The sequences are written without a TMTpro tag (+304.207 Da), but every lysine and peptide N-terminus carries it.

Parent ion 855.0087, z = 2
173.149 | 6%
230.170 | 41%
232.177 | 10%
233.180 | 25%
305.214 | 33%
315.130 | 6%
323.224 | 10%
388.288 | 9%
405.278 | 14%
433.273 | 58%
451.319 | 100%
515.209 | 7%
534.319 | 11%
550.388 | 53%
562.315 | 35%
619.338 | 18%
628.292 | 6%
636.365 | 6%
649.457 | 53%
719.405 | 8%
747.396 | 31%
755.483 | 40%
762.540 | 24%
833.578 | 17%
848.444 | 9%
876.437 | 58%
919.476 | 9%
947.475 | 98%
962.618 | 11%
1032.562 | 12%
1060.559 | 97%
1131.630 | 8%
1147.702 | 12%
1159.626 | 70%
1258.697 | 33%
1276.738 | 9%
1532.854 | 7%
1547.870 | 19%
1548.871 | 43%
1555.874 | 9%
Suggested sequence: QEGQEAIVVK (very strong)
PTMs: only the fixed ones | Calculated monoisotopic mass: 1708.0016 Da | Intensity explained: 79% | Cleavages seen: 9 of 9 | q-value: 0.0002 | Source protein: Rho GTPase-activating protein 18 (Arhgap18, Q8K0Q5) | Neutral mass: 1708.003 Da | Residues whose order the peaks leave open: none
Annotated peaks: {"451.319": "y1", "550.388": "y2", "649.457": "y3", "762.540": "y4", "833.578": "y5", "962.618": "y6", "1147.702": "y8", "1276.738": "y9", "433.273": "b1", "562.315": "b2", "619.338": "b3", "747.396": "b4", "876.437": "b5", "947.475": "b6", "1060.559": "b7", "1159.626": "b8", "1258.697": "b9", "405.278": "a1", "534.319": "a2", "719.405": "a4", "848.444": "a5", "919.476": "a6", "1032.562": "a7", "1131.630": "a8", "315.130": "internal EGQ", "305.214": "cleaved tag"}

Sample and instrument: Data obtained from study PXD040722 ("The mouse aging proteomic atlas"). The specimen is from Mus musculus. Experimental condition: strain: C57BL/6J; genotype: wild type; mixed in run: ages 6, 15, 24 and 30 months. Proteolysis: trypsin. The spectra were recorded on Orbitrap Fusion Lumos.